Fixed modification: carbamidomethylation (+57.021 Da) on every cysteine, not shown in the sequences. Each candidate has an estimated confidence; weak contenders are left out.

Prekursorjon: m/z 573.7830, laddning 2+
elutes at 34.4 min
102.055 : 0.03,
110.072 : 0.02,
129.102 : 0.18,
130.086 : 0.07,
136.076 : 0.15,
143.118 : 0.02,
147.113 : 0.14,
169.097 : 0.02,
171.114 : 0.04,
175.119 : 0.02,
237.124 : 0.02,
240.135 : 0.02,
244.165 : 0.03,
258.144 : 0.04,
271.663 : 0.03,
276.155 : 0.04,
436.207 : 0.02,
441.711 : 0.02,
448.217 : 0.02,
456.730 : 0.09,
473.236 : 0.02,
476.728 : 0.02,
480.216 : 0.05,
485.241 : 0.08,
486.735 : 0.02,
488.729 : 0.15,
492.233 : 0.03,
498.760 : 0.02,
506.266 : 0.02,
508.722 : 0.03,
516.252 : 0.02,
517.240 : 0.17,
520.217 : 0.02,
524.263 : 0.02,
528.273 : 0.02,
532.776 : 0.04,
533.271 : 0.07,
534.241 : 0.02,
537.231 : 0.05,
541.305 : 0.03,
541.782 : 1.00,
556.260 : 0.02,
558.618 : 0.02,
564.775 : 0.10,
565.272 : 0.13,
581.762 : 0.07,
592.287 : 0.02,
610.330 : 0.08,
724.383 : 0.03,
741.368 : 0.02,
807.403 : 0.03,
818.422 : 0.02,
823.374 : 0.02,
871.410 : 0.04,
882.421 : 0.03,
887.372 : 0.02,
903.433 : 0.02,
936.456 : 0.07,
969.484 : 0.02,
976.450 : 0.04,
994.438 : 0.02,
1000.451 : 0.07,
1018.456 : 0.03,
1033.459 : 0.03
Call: LGPARDNM(+15.99)EK (99%)
Mods: oxidation on M8 | Chemical formula: C46H79N15O17S | Theoretical neutral mass: 1145.5499 Da | Mass error: +1.3 ppm | Intensity explained: 72% | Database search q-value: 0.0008 | Measured neutral mass: 1145.551 Da | Specificity: one end was not made by the enzyme
Fragment annotation: 102.06 immonium E | 129.10 y1-H2O+ | 130.09 y1-NH3+ | 143.12 a2+ | 147.11 y1+ | 171.11 b2+ | 258.14 y2-H2O+ | 276.16 y2+ | 436.21 b8++ | 456.73 y8-CH4SO++ | 473.24 y4-CH4SO+ | 480.22 y8-NH3++ | 485.24 y9-CH4SO++ | 488.73 y8++ | 508.72 y9-NH3++ | 517.24 y9++ | 537.23 y4+ | 541.78 prec-CH4SO++ | 564.78 prec-H2O++ | 565.27 prec-NH3++ | 610.33 b6+ | 871.41 b8+ | 936.46 b9-CH4SO+ | 976.45 y8+ | 1000.45 b9+

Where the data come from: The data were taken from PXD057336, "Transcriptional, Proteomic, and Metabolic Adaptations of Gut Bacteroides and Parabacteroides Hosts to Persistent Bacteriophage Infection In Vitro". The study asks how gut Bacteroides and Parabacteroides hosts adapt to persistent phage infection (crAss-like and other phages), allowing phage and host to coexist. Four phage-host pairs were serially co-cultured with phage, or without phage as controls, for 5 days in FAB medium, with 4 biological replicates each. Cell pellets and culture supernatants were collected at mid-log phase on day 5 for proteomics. The proteins had been digested by trypsin. Acquisition details: instrument Orbitrap Exploris 480, fragmentation HCD.